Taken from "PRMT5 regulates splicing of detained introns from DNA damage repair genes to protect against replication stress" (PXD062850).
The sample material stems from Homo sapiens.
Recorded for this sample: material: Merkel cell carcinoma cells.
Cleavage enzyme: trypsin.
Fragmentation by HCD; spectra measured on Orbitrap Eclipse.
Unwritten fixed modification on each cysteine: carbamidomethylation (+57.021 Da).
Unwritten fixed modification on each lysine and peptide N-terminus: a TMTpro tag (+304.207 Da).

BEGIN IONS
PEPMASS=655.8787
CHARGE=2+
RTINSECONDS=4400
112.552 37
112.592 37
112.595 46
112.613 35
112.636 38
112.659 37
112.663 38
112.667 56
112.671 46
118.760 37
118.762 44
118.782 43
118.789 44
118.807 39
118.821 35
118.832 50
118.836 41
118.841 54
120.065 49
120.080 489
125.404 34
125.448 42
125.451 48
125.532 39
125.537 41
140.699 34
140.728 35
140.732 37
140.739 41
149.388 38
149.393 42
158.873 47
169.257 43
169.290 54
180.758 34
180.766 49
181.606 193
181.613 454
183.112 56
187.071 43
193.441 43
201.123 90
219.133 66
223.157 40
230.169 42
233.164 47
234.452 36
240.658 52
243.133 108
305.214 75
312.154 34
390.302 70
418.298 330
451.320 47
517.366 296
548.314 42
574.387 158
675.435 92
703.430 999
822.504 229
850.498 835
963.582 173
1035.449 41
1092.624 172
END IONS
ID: LVGEFLEVT, 0.99
Calculated mass: 1309.7454 Da; Precursor error: -2.0 ppm; Bond coverage: 8 of 8; Source protein: Lysine--tRNA ligase (KARS1, Q15046); Position in protein: 447-455; Cleavage: one end was not made by the enzyme
Ions assigned: 120.065 y(1), 120.080 imm(F), 187.071 internal GE, 201.123 y(2)-H2O, 219.133 y(2), 243.133 internal LE, 305.214 whole tag, 390.302 a(1), 418.298 b(1), 517.366 b(2), 574.387 b(3), 675.435 a(4), 703.430 b(4), 822.504 a(5), 850.498 b(5), 963.582 b(6), 1092.624 b(7)